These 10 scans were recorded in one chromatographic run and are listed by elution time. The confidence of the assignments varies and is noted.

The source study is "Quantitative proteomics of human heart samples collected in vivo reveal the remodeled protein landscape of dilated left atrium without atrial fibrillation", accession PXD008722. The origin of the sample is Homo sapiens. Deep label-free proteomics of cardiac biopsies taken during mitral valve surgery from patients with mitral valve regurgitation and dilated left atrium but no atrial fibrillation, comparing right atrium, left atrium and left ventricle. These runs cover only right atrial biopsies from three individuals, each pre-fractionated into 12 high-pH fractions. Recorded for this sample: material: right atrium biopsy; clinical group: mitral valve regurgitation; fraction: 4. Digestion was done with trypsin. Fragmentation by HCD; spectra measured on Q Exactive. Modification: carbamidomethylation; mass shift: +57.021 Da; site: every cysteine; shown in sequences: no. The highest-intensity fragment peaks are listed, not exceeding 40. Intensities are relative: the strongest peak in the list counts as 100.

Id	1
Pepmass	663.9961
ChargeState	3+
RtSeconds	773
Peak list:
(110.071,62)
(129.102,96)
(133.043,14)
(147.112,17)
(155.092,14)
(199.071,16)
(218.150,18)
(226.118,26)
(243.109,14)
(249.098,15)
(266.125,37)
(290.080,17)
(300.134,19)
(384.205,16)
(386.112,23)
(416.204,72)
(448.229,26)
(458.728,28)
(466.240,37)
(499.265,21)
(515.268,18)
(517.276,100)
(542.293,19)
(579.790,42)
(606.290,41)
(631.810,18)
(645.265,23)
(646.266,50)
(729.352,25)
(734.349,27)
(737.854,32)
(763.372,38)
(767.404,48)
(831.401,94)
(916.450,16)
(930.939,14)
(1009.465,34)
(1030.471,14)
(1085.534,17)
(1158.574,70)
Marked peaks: 147.112 = y1 +K, 218.150 = y2 +A, 606.290 = y6, 734.349 = y8 +GA, 831.401 = y9 +P, 416.204 = y9(2+), 930.939 = y18(2+), 916.450 = b8, 458.728 = b8(2+), 515.268 = b9(2+) +L, 1158.574 = b10 +E, 579.790 = b10(2+), 129.102 = y1-H2O, 542.293 = y6-CH4SO, 767.404 = y9-CH4SO, 384.205 = y9-CH4SO(2+), 226.118 = PGA internal
Rank 1: KTTARDQDLEPGAPSM(ox)GAK selected as M+1
Estimated probability: 85%
Mods: oxidation on M16
Monoisotopic mass: 1987.9633 Da
Share of listed intensity explained: 50%
From protein: Bifunctional glutamate/proline--tRNA ligase (EPRS1, P07814)
Observed mass: 1988.966 Da (M+1 peak)

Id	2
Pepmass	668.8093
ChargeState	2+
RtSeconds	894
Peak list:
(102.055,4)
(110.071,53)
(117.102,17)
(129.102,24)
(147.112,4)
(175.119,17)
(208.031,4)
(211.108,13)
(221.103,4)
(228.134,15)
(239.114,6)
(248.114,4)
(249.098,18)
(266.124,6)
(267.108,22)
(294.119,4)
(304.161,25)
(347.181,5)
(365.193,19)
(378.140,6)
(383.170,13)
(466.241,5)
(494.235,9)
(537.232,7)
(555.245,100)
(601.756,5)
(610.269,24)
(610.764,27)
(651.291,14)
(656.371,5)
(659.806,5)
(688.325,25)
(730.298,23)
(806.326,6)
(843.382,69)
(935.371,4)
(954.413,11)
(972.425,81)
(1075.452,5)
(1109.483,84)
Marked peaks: 175.119 = y1 +R, 304.161 = y2 +E, 730.298 = y6, 843.382 = y7 +L, 972.425 = y8 +E, 1109.483 = y9 +H, 555.245 = y9(2+), 228.134 = b2 +VQ, 365.193 = b3 +H, 494.235 = b4 +E, 954.413 = y8-H2O, 610.269 = y10-H2O(2+), 610.764 = y10-NH3(2+), 211.108 = b2-NH3, 347.181 = b3-H2O, 466.241 = a4, 659.806 = precursor-H2O(2+), 239.114 = HE-CO internal, 249.098 = HE-H2O internal, 266.124 = QH internal, 267.108 = HE internal, 102.055 = immonium E, 110.071 = immonium H
Rank 1: VQHELD(-h2o)EAEER
Estimated probability: 65%
Runners-up: VQHELDE(-h2o)AEER (10%); VQHELDEAE(-h2o)ER (10%)
The peaks do not settle the modification site.
Observed mass: 1335.604 Da

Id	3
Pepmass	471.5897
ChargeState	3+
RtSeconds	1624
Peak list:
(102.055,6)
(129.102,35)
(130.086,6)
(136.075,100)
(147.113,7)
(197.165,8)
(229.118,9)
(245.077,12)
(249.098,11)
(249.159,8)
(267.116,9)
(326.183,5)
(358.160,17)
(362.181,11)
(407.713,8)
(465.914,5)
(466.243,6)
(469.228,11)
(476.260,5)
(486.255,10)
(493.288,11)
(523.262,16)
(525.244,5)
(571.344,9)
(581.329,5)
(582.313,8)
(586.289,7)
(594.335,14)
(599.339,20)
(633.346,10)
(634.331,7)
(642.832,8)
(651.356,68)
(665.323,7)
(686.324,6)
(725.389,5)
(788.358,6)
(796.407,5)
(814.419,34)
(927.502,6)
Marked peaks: 147.113 = y1 +K, 493.288 = y3 +W(kyn)R, 594.335 = y4 +T, 651.356 = y5 +G, 326.183 = y5(2+), 814.419 = y6 +Y, 407.713 = y6(2+), 927.502 = y7 +L, 586.289 = y9(2+) +DE, 642.832 = y10(2+) +L, 486.255 = b4, 599.339 = b5 +L, 129.102 = y1-H2O, 130.086 = y1-NH3, 476.260 = y3-NH3, 633.346 = y5-H2O, 634.331 = y5-NH3, 796.407 = y6-H2O, 469.228 = b4-NH3, 581.329 = b5-H2O, 582.313 = b5-NH3, 571.344 = a5, 465.914 = precursor-NH3(3+), 229.118 = LD internal, 245.077 = DE internal, 358.160 = LDE internal, 102.055 = immonium E, 136.075 = immonium Y
Rank 1: KLDELYGTW(kyn)RK
Estimated probability: 90%
Mods: oxidation to kynurenine on W9
Monoisotopic mass: 1411.7460 Da
Share of listed intensity explained: 82%
From protein: Large ribosomal subunit protein uL4 (RPL4, P36578)
Observed mass: 1411.747 Da

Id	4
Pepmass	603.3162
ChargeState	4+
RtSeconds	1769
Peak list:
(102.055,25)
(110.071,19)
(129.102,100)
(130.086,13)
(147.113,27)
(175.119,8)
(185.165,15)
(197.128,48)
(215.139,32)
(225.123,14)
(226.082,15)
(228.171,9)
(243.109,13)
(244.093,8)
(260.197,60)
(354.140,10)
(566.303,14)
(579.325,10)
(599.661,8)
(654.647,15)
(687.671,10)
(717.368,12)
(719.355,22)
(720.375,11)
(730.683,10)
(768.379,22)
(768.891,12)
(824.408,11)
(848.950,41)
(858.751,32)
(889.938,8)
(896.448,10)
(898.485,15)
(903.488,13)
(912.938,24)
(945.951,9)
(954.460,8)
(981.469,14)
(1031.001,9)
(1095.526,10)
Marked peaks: 147.113 = y1 +K, 260.197 = y2 +L, 720.375 = y12(2+), 848.950 = y15(2+) +GSL, 566.303 = y15(3+), 898.485 = y16(2+) +V, 129.102 = y1-H2O, 130.086 = y1-NH3, 225.123 = b2-H2O, 102.055 = a1, 215.139 = a2, 110.071 = immonium H
Rank 1: ELENQVGSLKEQHLRDSADLK selected as M+1
Estimated probability: 90%
Mods: none
Monoisotopic mass: 2408.2296 Da
Share of listed intensity explained: 48%
From protein: Sarcolemmal membrane-associated protein (SLMAP, Q14BN4)
Observed mass: 2409.236 Da (M+1 peak)

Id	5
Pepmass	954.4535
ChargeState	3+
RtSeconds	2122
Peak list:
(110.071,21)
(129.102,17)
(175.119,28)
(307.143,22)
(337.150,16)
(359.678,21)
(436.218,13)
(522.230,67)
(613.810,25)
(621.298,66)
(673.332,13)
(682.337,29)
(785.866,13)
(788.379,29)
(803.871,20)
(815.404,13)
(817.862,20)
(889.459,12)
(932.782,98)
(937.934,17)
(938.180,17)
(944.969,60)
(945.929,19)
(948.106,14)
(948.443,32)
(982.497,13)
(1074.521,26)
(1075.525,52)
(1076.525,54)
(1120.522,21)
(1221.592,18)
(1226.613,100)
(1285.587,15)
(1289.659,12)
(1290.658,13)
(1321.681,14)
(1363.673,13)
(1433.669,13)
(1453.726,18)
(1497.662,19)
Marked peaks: 175.119 = y1 +R, 982.497 = y8, 1226.613 = y10 +PF, 613.810 = y10(2+), 1363.673 = y11 +H, 682.337 = y11(2+), 788.379 = y13(2+) +PD, 1120.522 = y19(2+), 522.230 = b4, 621.298 = b5 +V, 359.678 = b6(2+) +P, 815.404 = b7 +P, 1285.587 = b11, 1497.662 = b13 +PD, 817.862 = b14(2+) +H, 673.332 = y11-H2O(2+), 1221.592 = b11-CH4SO, 1433.669 = b13-CH4SO, 932.782 = precursor-CH4SO(3+), 948.106 = precursor-H2O(3+), 948.443 = precursor-NH3(3+), 110.071 = immonium H
Rank 1: RSYDVPPPPM(ox)EPDHPFYSNISKDR selected as M+1
Estimated probability: 85%
Mods: oxidation on M10
Monoisotopic mass: 2859.3286 Da
Share of listed intensity explained: 62%
Observed mass: 2860.339 Da (M+1 peak)

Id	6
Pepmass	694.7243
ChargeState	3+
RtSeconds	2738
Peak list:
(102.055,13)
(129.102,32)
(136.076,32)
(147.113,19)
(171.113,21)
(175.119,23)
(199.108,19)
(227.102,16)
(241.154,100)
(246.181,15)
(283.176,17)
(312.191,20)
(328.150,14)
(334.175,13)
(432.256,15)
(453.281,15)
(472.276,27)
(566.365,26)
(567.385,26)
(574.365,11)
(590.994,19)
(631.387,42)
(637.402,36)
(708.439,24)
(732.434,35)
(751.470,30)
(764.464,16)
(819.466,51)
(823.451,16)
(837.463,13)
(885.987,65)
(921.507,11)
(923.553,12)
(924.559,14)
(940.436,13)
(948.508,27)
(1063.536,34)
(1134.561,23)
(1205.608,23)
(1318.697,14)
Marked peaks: 175.119 = y1 +R, 574.365 = y5, 631.387 = y6 +G, 732.434 = y7 +T, 819.466 = y8 +S, 948.508 = y9 +E, 1063.536 = y10 +D, 1205.608 = y12 +AA, 1318.697 = y13 +L, 837.463 = y17(2+), 885.987 = y18(2+) +P, 590.994 = y18(3+), 921.507 = y19(2+) +A, 241.154 = b2 +(fo)-IV, 312.191 = b3 +A, 764.464 = b8, 171.113 = VA internal, 283.176 = PGK internal, 453.281 = PGKGI internal, 566.365 = PGKGIL internal, 102.055 = immonium E
Rank 1: (fo)-IVAPGKGILAADESTGSIAKR
Estimated probability: 90%
Mods: formylation on the N-terminus
Monoisotopic mass: 2081.1481 Da
Share of listed intensity explained: 60%
From protein: Fructose-bisphosphate aldolase A (ALDOA, P04075)
Observed mass: 2081.151 Da

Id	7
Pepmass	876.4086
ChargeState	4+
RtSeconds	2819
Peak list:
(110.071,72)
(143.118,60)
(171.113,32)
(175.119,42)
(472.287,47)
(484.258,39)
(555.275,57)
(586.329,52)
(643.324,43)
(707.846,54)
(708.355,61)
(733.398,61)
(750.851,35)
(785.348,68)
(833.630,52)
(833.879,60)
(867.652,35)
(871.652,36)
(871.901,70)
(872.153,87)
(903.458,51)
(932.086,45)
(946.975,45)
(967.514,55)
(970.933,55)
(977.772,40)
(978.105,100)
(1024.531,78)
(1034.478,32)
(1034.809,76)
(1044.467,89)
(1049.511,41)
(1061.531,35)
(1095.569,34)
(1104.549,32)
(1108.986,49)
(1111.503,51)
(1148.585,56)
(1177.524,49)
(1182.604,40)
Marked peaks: 175.119 = y1 +R, 472.287 = y4 +PLS, 586.329 = y5 +N, 733.398 = y6 +F, 967.514 = y8 +PH, 484.258 = y8(2+), 1024.531 = y9 +G, 1095.569 = y10 +A, 1182.604 = y11 +S, 750.851 = y14(2+) +GCT, 978.105 = y27(3+), 1034.809 = y29(3+) +GL, 1111.503 = y31(3+) +TE, 833.879 = y31(4+), 171.113 = b2 +GL, 1049.511 = b10, 1148.585 = b11 +V, 643.324 = b12(2+) +H, 707.846 = b13(2+) +E, 143.118 = a2, 871.901 = precursor-H2O(4+), 872.153 = precursor-NH3(4+), 110.071 = immonium H
Rank 1: GLTEGLHGFHVHEFGDN(-nh3)TAGCTSAGPHFNPLSR
Estimated probability: 65%
Observed mass: 3501.605 Da

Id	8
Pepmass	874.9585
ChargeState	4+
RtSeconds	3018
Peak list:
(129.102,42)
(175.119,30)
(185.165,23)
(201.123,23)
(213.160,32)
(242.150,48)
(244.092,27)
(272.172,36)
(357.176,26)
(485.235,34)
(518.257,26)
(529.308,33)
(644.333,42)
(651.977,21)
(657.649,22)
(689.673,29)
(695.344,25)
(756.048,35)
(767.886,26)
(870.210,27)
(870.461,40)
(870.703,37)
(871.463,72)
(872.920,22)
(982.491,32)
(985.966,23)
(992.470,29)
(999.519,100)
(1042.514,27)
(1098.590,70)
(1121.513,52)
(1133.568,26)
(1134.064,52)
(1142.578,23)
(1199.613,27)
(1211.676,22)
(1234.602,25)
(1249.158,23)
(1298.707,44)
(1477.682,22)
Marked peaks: 175.119 = y1 +R, 272.172 = y2 +P, 529.308 = y4 +EK, 644.333 = y5 +D, 871.463 = y7 +NL, 999.519 = y8 +Q, 1098.590 = y9 +V, 1211.676 = y10 +L, 1298.707 = y11 +S, 872.920 = b15(2+), 985.966 = b17(2+) +PE, 657.649 = b17(3+), 1042.514 = b18(2+) +L, 695.344 = b18(3+), 1142.578 = b20(2+) +LS, 982.491 = y8-NH3, 1133.568 = b20-H2O(2+), 1134.064 = b20-NH3(2+), 185.165 = LV-CO internal, 201.123 = LS internal, 213.160 = LV internal
Rank 1: QMFRPGKEETKNSPNPELLSLVQNLDEKPR selected as M+2
Estimated probability: 90%
Mods: none
Monoisotopic mass: 3493.7988 Da
Share of listed intensity explained: 57%
From protein: Synaptopodin 2-like protein (SYNPO2L, Q9H987)
Observed mass: 3495.805 Da (M+2 peak)

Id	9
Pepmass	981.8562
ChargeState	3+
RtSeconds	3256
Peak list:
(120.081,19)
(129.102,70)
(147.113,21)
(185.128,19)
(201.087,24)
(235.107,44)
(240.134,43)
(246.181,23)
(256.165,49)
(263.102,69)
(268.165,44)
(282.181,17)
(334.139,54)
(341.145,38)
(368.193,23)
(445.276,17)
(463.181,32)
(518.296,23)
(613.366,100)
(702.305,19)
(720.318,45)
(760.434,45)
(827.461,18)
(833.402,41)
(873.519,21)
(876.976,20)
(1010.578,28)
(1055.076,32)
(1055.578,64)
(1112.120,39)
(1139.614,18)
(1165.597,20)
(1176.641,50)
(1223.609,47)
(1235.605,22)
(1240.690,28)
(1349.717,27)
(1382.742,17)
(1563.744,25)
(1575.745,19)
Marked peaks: 147.113 = y1 +K, 246.181 = y2 +V, 445.276 = y4 +AQ, 613.366 = y6 +PA, 760.434 = y7 +F, 873.519 = y8 +L, 1010.578 = y9 +H, 1139.614 = y10 +E, 1382.742 = y12 +DK, 1055.076 = y19(2+), 263.102 = b2 +DF, 334.139 = b3 +A, 463.181 = b4 +E, 720.318 = b6 +KE, 833.402 = b7 +L, 129.102 = y1-H2O, 702.305 = b6-H2O, 235.107 = a2, 185.128 = IA internal, 201.087 = AE internal, 240.134 = PAA internal, 256.165 = IAA internal, 282.181 = PIA internal, 368.193 = PAAQ internal, 518.296 = KELF internal, 120.081 = immonium F, 1055.578 = y19(2+) 13C
Rank 1: DFAEKELFPIAAQVDKEHLFPAAQVK selected as M+2
Estimated probability: 80%
Runners-up: DFAEKELFPIAAQ(deam)VDKEHLFPAAQVK selected as M+1 (20%)
Either deamidation, or the instrument picked a heavier isotope.
From protein: Short-chain specific acyl-CoA dehydrogenase, mitochondrial (ACADS, P16219)
Observed mass: 2942.547 Da (M+2 peak)

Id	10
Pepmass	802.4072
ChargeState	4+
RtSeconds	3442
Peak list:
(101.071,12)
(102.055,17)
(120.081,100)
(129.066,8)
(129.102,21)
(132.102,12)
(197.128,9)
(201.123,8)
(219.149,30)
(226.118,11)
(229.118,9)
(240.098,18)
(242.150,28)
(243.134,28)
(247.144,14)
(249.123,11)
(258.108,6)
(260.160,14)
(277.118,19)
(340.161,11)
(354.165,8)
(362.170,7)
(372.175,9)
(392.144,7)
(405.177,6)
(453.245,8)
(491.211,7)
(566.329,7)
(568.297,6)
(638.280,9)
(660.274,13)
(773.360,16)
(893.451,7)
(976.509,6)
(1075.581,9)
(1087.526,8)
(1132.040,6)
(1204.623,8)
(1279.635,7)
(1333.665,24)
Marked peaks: 132.102 = y1 +L, 260.160 = y2 +Q, 247.144 = b2 +VF, 362.170 = b3 +D, 491.211 = b4 +E, 638.280 = b5 +F, 976.509 = b8 +KPL, 1075.581 = b9 +V, 1204.623 = b10 +E, 1333.665 = b11 +E, 893.451 = b15(2+), 1279.635 = b21(2+), 242.150 = y2-H2O, 243.134 = y2-NH3, 372.175 = y3-NH3, 219.149 = a2, 201.123 = VE-CO internal, 226.118 = PQ internal, 229.118 = VE internal, 240.098 = EQ-H2O internal, 249.123 = EF-CO internal, 258.108 = EQ internal, 277.118 = EF internal, 340.161 = PQN internal, 392.144 = FDE internal, 405.177 = FEQ internal, 453.245 = PQNL internal, 566.329 = PQNLI internal, 568.297 = PLVEE internal, 101.071 = immonium Q, 102.055 = immonium E, 120.081 = immonium F
Rank 1: VFDEFKPLVEEPQNLIKQNCELFEQL
Estimated probability: 90%
Mods: only the fixed ones
Monoisotopic mass: 3205.6006 Da
Share of listed intensity explained: 84%
From protein: Albumin (ALB, P02768)
Observed mass: 3205.600 Da